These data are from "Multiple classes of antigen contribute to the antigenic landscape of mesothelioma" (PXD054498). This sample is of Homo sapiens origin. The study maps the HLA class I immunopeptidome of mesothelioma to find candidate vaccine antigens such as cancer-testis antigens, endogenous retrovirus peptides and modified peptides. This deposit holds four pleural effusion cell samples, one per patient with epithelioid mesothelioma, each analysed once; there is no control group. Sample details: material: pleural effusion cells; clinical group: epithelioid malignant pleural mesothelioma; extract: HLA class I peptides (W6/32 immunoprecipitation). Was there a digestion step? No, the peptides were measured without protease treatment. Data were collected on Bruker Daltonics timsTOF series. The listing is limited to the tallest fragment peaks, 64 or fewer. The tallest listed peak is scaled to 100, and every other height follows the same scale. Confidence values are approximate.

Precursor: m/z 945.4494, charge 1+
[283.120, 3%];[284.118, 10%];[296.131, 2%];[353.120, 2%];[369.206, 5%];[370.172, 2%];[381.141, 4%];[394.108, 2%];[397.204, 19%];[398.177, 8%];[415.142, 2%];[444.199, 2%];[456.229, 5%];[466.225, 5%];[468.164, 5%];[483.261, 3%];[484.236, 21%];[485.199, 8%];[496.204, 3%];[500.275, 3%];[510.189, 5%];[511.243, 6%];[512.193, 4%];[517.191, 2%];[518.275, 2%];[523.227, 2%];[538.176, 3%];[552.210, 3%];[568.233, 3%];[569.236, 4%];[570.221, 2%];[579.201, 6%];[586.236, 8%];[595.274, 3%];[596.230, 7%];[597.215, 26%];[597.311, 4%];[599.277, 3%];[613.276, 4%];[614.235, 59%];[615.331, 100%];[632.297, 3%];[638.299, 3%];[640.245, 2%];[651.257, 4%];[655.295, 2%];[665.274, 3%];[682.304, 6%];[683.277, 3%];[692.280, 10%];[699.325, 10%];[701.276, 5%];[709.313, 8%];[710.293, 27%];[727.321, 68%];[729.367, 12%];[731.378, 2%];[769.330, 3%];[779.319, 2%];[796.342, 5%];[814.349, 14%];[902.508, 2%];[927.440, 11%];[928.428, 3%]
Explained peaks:
518.275  y5
615.331  y6 +P
729.367  y7 +N
485.199  b5
614.235  b6 +E
727.321  b7 +I
814.349  b8 +S
500.275  y5-H2O
597.311  y6-H2O
468.164  b5-NH3
596.230  b6-H2O
597.215  b6-NH3
709.313  b7-H2O
710.293  b7-NH3
796.342  b8-H2O
586.236  a6
699.325  a7
927.440  precursor-H2O
928.428  precursor-NH3
284.118  internal-PGE
397.204  internal-PGEI
484.236  internal-PGEIS
Rank 1: SENPGEISL
ID confidence: 99%
Close rivals: none found
PTMs: none; Chemical formula: C39H64N10O17; Calculated monoisotopic mass: 944.4451 Da; Cleavages seen: 7 of 8; From protein: Sorting nexin-18 (SNX18, Q96RF0); Species: Homo sapiens